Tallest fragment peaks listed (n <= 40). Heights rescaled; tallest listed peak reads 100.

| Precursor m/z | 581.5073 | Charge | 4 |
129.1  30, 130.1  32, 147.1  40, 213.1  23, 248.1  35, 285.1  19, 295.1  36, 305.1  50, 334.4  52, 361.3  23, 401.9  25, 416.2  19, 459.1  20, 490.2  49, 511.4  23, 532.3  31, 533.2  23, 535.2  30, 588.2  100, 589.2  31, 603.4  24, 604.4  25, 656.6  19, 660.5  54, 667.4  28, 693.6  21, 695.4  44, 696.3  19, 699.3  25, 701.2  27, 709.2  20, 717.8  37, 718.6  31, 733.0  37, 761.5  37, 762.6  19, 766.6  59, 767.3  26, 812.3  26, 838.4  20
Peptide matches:
#1 HS(ph)PGEITGPGGHFMTSDSSLTK (0.99)
Elemental formula: C95H148N27O37PS | Calculated mass: 2321.9988 Da | Precursor mass error: +0.6 ppm | Explained intensity: 50% | Backbone bonds with an ion: 12 of 21 | Protein: Microtubule-associated protein 1A (Map1a, Q9QYR6) | Protein's organism: Mus musculus | Observed mass: 2322.000 Da | Residues whose order the peaks leave open: H1-S2, P3-G4, P9-H12, F13-M14, T15-D17
Peaks accounted for:
129.1  30 = y1-H2O, 130.1  32 = none, 147.1  40 = y1, 213.1  23 = none, 248.1  35 = y2, 285.1  19 = none, 295.1  36 = b5^2, 305.1  50 = b2, 334.4  52 = none, 361.3  23 = y3, 401.9  25 = none, 416.2  19 = none, 459.1  20 = b4, 490.2  49 = b5-H3PO4, 511.4  23 = none, 532.3  31 = none, 533.2  23 = none, 535.2  30 = y5, 588.2  100 = b5, 589.2  31 = b5+i, 603.4  24 = b6-H3PO4, 604.4  25 = b12^2, 656.6  19 = none, 660.5  54 = none, 667.4  28 = none, 693.6  21 = none, 695.4  44 = none, 696.3  19 = none, 699.3  25 = none, 701.2  27 = b6, 709.2  20 = none, 717.8  37 = none, 718.6  31 = none, 733.0  37 = y14^2, 761.5  37 = y15^2, 762.6  19 = none, 766.6  59 = none, 767.3  26 = none, 812.3  26 = y16^2, 838.4  20 = y8

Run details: Species: Mus musculus. Acquired on Orbitrap Fusion Lumos. Fragment m/z values are accurate only to about 0.5.